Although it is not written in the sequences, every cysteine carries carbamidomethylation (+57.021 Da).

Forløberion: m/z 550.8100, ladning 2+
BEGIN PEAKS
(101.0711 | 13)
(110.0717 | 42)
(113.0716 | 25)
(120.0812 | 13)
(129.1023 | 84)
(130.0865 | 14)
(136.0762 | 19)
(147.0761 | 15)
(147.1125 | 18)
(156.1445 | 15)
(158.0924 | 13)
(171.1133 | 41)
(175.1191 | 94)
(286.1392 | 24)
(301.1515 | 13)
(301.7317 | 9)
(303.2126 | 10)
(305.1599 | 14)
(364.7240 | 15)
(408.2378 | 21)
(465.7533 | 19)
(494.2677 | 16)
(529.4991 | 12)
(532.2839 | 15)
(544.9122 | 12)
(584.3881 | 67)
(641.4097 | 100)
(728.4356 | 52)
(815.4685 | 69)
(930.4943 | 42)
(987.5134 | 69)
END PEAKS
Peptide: LGDSSGPALKR 90%
Calculated mass: 1099.5986 Da | Cleavages seen: 8 of 10 | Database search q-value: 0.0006 | Protein: Septin-9 (SEPTIN9, Q9UHD8) | Precursor neutral mass: 1099.605 Da | Stretches of unproven order: P7-L9
Fragment matches:
175.1191 y1
303.2126 y2
584.3881 y5
641.4097 y6
728.4356 y7
364.7240 y7++
815.4685 y8
408.2378 y8++
930.4943 y9
465.7533 y9++
987.5134 y10
494.2677 y10++
171.1133 b2
286.1392 b3
158.0924 y1-NH3

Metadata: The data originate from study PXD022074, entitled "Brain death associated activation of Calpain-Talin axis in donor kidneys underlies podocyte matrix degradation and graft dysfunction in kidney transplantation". Organism of origin: Homo sapiens. Recorded for this sample: run type: fraction series; material: kidney cortex biopsy, pooled; fraction: gel slice 10. The proteins underwent trypsin digestion. Tandem mass spectra were obtained on Q Exactive HF.